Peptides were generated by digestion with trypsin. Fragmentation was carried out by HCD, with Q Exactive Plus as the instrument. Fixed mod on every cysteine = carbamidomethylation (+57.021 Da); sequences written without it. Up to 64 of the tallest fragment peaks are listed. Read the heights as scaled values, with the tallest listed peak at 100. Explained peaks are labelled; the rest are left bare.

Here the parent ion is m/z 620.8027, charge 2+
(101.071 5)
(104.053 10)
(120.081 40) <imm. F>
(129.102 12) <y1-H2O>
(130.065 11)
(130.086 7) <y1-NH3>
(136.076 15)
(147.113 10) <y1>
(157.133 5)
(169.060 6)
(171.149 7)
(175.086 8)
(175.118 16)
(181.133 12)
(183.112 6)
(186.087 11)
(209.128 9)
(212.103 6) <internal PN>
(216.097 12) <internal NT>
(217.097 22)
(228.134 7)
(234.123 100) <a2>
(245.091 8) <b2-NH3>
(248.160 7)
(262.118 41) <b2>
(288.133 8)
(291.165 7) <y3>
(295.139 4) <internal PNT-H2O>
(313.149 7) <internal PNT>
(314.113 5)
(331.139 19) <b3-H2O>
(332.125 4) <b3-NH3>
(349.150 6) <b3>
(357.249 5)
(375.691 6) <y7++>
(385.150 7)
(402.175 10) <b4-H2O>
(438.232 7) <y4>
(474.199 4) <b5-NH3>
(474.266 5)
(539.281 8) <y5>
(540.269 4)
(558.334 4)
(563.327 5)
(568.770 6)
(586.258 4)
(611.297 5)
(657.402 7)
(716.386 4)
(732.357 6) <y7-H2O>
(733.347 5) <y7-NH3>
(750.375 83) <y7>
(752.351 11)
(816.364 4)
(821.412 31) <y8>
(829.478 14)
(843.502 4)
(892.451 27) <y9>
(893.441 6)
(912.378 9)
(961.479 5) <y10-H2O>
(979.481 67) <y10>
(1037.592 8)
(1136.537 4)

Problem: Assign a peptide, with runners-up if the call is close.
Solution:
- NFSAAPNTFGSK: high

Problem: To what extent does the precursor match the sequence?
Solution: Expected m/z 620.8015; deviation +2.0 ppm.

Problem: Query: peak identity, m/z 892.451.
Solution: m/z: 892.451 | Ion: y9 | Description: the last 9 residues (AAPNTFGSK), charge 1+

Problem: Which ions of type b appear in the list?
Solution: b2 and b3.